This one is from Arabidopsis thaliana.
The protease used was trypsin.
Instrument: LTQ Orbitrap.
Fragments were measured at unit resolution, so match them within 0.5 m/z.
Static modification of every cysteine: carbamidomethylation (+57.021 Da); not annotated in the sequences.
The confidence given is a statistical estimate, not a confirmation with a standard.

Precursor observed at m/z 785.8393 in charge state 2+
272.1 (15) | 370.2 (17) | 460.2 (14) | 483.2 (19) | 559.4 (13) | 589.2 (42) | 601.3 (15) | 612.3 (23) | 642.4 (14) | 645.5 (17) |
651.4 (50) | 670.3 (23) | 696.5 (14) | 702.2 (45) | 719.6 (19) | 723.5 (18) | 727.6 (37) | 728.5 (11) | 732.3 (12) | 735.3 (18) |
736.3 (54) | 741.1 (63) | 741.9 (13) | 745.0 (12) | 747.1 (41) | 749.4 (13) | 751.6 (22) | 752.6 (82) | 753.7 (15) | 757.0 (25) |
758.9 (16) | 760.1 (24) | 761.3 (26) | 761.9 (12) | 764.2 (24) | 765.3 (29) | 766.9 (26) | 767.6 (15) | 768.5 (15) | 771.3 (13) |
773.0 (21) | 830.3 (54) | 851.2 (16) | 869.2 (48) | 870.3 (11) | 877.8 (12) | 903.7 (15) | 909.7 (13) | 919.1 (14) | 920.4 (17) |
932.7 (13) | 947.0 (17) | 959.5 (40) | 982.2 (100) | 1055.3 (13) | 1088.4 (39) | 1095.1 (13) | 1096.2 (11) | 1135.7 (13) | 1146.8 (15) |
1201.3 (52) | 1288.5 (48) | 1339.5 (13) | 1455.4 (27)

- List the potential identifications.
  MSQLELQEELSS(+79.97)P
Conf.: highly likely, 95%

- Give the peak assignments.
  272.1: y3-H3PO4, 370.2: y3, 460.2: b4, 483.2: y4, 589.2: b5, 612.3: y5, 702.2: b6, 741.1: y6, 771.3: y7-H3PO4, 830.3: b7, 851.2: y7-H2O, 869.2: y7, 870.3: y7 isotope, 959.5: b8, 982.2: y8, 1088.4: b9, 1201.3: b10, 1288.5: b11, 1455.4: b12

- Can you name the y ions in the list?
  y3, y4, y5, y6, y7 and y8.

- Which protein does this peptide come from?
  Nuclear pore complex protein NUP107 (NUP107, Q8L748), residues 1089 to 1101 (shared; other genes: 2).